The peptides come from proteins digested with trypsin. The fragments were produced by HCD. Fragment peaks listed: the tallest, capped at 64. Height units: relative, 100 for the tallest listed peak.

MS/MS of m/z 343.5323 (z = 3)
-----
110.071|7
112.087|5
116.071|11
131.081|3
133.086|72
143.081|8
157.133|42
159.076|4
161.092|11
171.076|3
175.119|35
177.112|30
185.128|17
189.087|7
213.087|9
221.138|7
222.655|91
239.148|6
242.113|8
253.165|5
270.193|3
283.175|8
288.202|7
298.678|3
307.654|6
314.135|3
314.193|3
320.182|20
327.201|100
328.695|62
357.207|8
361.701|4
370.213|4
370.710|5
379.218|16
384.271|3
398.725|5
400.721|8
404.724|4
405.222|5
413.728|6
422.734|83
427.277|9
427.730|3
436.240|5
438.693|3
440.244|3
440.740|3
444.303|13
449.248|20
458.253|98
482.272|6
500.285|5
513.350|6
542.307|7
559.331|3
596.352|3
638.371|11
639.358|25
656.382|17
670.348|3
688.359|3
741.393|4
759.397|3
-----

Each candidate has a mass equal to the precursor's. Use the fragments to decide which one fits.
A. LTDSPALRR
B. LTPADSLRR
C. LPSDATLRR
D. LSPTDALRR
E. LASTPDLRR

E, that is, LASTPDLRR. Matches among the b and y ions: 4 for A, 4 for B, 4 for C, 4 for D and 10 for E.

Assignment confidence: 99%
What each peak is: 175.119: y1+, 444.303: y3+, 222.655: y3++, 559.331: y4+, 656.382: y5+, 328.695: y5++, 379.218: y6++, 422.734: y7++, 458.253: y8++, 185.128: b2+, 314.193: y2-NH3+, 427.277: y3-NH3+, 542.307: y4-NH3+, 638.371: y5-H2O+, 639.358: y5-NH3+, 320.182: y5-NH3++, 370.213: y6-H2O++, 370.710: y6-NH3++, 413.728: y7-H2O++, 449.248: y8-H2O++, 157.133: a2+, 131.081: internal AS-CO, 159.076: internal AS, 161.092: internal ST-CO, 171.076: internal ST-H2O, 189.087: internal ST, 213.087: internal PD, 270.193: internal LR, 314.135: internal TPD, 482.272: internal PDLR, 112.087: Imm-R-NH3